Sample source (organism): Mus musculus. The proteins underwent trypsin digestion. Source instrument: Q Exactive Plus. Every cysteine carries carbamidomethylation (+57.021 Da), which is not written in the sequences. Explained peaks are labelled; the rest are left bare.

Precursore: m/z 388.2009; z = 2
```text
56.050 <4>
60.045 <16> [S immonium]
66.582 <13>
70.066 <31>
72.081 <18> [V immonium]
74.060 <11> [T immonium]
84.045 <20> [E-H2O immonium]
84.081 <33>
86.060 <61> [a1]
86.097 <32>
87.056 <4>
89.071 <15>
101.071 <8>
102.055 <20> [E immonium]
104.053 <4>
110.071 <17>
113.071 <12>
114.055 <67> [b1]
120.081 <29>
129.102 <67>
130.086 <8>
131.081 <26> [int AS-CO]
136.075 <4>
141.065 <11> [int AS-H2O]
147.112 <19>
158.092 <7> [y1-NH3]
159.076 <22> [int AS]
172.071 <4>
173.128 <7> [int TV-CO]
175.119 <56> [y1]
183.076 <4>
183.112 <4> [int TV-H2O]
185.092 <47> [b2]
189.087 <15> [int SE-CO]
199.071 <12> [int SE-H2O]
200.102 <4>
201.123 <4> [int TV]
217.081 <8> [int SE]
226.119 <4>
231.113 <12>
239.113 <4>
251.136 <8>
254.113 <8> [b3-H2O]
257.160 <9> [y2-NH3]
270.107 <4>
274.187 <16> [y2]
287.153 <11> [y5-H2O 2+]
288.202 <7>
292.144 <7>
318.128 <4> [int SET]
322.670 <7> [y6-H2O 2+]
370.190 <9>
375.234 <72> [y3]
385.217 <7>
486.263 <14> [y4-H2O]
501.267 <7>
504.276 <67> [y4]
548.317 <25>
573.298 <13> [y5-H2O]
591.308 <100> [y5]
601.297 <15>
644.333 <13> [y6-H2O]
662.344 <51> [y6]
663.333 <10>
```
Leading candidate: [Acetyl]-AASETVR
Certainty: very strong, 99%
Modified residues: acetylation on the N-terminus | Molecular formula: C31H54N10O13 | Bond coverage: 6 of 6 | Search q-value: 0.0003 | Source protein: Coilin (Coil, Q5SU73) | Protein's organism: Mus musculus | Residues the ladder does not order: none